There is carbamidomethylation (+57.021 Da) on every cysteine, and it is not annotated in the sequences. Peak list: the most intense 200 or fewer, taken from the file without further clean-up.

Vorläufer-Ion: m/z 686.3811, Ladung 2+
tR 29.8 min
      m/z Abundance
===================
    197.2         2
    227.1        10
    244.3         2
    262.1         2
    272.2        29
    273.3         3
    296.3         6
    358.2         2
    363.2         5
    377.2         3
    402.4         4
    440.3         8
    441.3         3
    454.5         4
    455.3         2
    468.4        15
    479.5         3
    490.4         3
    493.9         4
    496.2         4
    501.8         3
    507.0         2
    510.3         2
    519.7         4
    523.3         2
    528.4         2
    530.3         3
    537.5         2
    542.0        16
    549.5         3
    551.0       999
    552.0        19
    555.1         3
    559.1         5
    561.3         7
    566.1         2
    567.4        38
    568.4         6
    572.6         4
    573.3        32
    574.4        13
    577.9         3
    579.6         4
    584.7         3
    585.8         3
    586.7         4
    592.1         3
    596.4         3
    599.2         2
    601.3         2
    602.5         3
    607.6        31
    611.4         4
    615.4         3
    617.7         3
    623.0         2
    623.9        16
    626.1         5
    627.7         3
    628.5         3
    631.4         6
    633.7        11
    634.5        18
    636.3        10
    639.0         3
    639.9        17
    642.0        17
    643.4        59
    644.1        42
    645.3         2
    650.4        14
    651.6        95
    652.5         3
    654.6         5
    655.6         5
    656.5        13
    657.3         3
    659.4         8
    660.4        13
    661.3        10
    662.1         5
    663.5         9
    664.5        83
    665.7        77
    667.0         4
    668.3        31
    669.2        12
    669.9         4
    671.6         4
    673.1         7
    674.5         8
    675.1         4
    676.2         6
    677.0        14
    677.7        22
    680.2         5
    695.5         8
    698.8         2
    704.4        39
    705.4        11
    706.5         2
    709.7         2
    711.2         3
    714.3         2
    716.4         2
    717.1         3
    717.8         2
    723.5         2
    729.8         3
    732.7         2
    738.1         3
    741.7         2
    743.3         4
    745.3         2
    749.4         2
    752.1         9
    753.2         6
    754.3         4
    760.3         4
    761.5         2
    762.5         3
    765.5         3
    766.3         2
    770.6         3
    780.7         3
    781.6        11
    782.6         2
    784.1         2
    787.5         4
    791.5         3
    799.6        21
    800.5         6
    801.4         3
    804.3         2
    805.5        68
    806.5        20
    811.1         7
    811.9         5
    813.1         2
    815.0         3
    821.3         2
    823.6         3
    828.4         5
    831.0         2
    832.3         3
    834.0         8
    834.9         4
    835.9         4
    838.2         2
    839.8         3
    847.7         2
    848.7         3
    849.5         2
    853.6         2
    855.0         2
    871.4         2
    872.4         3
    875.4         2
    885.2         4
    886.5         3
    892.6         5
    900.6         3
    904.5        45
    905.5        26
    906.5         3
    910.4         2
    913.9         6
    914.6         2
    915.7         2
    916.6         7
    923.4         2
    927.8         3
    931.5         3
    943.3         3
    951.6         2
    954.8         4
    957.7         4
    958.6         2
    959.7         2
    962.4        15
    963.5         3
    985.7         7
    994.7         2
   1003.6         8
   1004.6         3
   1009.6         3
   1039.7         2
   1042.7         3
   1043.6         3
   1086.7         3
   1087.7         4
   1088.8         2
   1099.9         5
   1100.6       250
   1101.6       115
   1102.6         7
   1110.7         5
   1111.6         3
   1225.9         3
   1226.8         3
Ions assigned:
272.2,b(3)+
551.0,y(10)++
567.4,b(6)+
568.4,b(6)+ iso1
573.3,y(5)+
574.4,y(5)+ iso1
607.6,y(11)++
668.3,b(7)+
669.2,b(7)+ iso1
704.4,y(6)+
705.4,y(6)+ iso1
799.6,b(8)+
800.5,b(8)+ iso1
805.5,y(7)+
806.5,y(7)+ iso1
904.5,y(8)+
905.5,y(8)+ iso1
1100.6,y(10)+
1101.6,y(10)+ iso1
Putative peptide: TGIPVVTMPITDK (almost certain, 99%)
Modified residues: none; Precursor error: -0.2 ppm; Share of listed intensity explained: 61%; Bonds covered: 6 of 12; Observed mass: 1370.748 Da

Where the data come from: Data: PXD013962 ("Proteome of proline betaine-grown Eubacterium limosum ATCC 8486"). Species: Eubacterium limosum. Recorded for this sample: strain: ATCC 8486; material: cells; medium: defined medium with 50 mM proline betaine; treatment: growth substrate proline betaine. Proteins were proteolysed with trypsin. Measurements were performed with Orbitrap Fusion as the instrument. Fragment masses are of low resolution, good to about 0.5 m/z.